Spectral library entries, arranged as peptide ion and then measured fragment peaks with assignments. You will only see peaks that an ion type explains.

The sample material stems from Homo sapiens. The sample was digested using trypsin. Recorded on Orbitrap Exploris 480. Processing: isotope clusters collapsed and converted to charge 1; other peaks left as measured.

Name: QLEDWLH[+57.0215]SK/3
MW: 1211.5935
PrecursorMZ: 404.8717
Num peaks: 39
129.102 16 y1-H2O
130.086 8 y1-NH3
147.113 10 y1
159.092 84 immonium W
214.155 10 a2
214.616 8 y3 2+
215.139 8 internal-LE-CO
224.139 13 b2-H2O
225.123 18 b2-NH3
227.066 9 internal-ED-H2O
234.145 28 y2
242.149 5 b2
243.133 5 internal-LE
245.077 7 internal-ED
271.158 11 y4 2+
280.176 5 internal-LH[+57.0215]-CO
282.120 13 internal-H[+57.0215]S
308.171 35 internal-LH[+57.0215]
353.182 8 b3-H2O
355.684 25 y5-NH3 2+
364.198 40 y5 2+
395.203 5 internal-LH[+57.0215]S
398.868 94 parent-H2O 3+
410.215 16 y3-H2O
421.711 30 y6 2+
428.225 67 y3
468.209 45 b4-H2O
477.227 100 y7-H2O 2+
481.230 5 b7-H2O 2+
486.231 25 y7 2+
494.253 5 internal-WLH[+57.0215]
523.300 10 y4-H2O
533.749 13 b8 2+
541.309 56 y4
609.278 6 internal-DWLH[+57.0215]
654.292 10 b5-H2O
727.388 15 y5
842.414 13 y6
971.457 5 y7
Confidence: fairly confident

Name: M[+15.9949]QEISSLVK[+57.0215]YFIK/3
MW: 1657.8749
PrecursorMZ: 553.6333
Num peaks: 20
212.103 30 b2-CH4SO
259.075 29 b2-NH3
260.197 35 y2
276.101 45 b2
389.252 32 y3-H2O
405.143 38 b3
407.265 32 y3
484.305 17 y7 2+
532.298 35 parent-CH4SO 3+
532.634 47 parent-CH4SO 3+ M+1
570.328 62 y4
571.334 89 y9 2+
627.874 40 y10 2+
692.399 21 y11 2+
700.348 28 b11 2+
747.917 34 y12-NH3 2+
755.444 100 y5
854.514 70 y6
1054.629 28 y8
1141.661 39 y9
Confidence: fairly confident